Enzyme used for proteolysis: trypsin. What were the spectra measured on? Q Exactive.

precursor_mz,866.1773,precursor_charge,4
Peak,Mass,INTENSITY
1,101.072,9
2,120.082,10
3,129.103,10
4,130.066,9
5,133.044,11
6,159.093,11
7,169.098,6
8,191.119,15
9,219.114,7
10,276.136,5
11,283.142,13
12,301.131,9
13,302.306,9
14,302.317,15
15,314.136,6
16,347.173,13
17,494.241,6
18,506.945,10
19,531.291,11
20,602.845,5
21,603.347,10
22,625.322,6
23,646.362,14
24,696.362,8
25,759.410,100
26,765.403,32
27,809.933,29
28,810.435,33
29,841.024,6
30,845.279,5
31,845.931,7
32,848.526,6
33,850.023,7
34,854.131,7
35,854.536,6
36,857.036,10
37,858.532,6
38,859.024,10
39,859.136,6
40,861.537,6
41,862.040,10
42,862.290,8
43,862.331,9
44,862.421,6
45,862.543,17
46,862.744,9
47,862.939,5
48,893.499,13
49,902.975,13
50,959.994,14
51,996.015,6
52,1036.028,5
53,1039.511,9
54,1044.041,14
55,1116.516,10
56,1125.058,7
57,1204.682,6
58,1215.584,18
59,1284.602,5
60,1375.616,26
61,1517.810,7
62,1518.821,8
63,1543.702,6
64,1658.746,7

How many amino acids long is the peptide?
It has 31 residues.

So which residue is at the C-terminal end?
Arginine, i.e. R.

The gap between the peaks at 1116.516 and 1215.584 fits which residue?
Peak-to-peak difference 99.068; matches valine (V), residue mass 99.068.

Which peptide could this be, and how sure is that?
AFQFVEAHGEVC[+57.0215]PANWTPESPTIKPHPTASR (confidence 99%)

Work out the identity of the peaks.
mz,ion
101.072,Imm-Q
120.082,Imm-F
133.044,Imm-C(cam)
159.093,Imm-W
169.098,internal PA
191.119,a(2)
219.114,b(2)
276.136,internal FQ
283.142,internal PAN
301.131,internal NW
314.136,internal PES
347.173,b(3)
494.241,b(4)
531.291,y(5)
602.845,y(11)^2+
625.322,internal PESPTI
646.362,y(12)^2+
696.362,y(19)^3+
759.410,y(14)^2+
765.403,y(7)
809.933,y(15)^2+
810.435,y(15)^2+ isotope
893.499,y(8)
902.975,y(16)^2+
959.994,y(17)^2+
1044.041,y(19)^2+
1116.516,b(10)
1204.682,y(11)
1215.584,b(11)
1375.616,b(12)
1517.810,y(14)
1518.821,y(14) isotope
1543.702,b(14)

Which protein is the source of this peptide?
Thioredoxin-dependent peroxide reductase, mitochondrial (PRDX3, P35705), residues 219 to 249.

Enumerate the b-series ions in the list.
b2, b3, b4, b10, b11, b12 and b14.

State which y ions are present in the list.
y5, y7, y8, y11, y12, y14, y15, y16, y17 and y19.